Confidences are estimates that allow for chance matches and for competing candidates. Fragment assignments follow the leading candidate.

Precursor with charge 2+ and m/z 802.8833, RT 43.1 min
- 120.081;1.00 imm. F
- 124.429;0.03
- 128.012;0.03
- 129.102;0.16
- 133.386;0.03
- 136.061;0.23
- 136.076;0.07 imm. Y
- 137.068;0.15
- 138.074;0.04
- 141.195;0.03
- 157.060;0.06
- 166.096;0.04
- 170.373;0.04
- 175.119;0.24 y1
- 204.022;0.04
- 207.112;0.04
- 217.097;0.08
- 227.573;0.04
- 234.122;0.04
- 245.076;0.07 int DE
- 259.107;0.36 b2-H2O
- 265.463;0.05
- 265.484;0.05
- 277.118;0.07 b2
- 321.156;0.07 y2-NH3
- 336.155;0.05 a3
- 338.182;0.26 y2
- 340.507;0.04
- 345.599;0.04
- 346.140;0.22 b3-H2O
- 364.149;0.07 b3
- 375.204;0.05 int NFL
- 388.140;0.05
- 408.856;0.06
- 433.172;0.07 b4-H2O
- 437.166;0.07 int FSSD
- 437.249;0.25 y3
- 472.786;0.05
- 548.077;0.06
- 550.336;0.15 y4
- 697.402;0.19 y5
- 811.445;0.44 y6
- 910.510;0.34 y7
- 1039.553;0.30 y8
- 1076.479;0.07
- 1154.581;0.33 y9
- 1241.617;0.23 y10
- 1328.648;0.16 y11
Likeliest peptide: [+42.0106]-SFSSDEVNFLVYR
Reliability: 99%
Mods: acetylation on the N-terminus | Chemical formula: C73H105N17O24 | Theoretical neutral mass: 1603.7518 Da | Bonds covered: 11 of 12 | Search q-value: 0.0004

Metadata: For digestion, trypsin was used. Instrument for these spectra: Orbitrap Fusion.